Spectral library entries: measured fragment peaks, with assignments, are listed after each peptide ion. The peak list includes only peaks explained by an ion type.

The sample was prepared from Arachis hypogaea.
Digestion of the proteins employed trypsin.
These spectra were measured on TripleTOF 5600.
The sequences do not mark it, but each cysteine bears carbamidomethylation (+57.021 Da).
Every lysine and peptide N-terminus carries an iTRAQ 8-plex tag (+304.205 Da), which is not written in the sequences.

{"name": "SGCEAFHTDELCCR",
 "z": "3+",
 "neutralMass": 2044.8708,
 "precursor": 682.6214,
 "peaks": {"102.055": [153, "Imm-E"], "110.072": [844, "Imm-H"], "133.042": [261, "Imm-C(cam)"], "318.119": [232, "y2-NH3"], "335.144": [150, "y2"], "449.261": [125, "b2"], "478.148": [213, "y3-NH3"], "545.721": [152, "y8 2+"], "581.305": [156, "a3"], "591.275": [120, "b3-H2O"], "608.269": [367, "y4"], "609.308": [122, "b3"], "676.621": [152, "p-H2O 3+"], "710.338": [261, "a4"], "737.310": [999, "y5"], "738.328": [617, "b4"], "809.367": [477, "b5"], "835.305": [109, "y6-NH3"], "852.309": [223, "y6"], "928.442": [184, "a6"], "935.387": [125, "y7-H2O"], "953.365": [428, "y7"], "956.425": [245, "b6"], "1072.438": [166, "y8-H2O"], "1090.424": [198, "y8"], "1237.488": [138, "y9"], "1308.560": [121, "y10"]}}
Match confidence: probable, 95%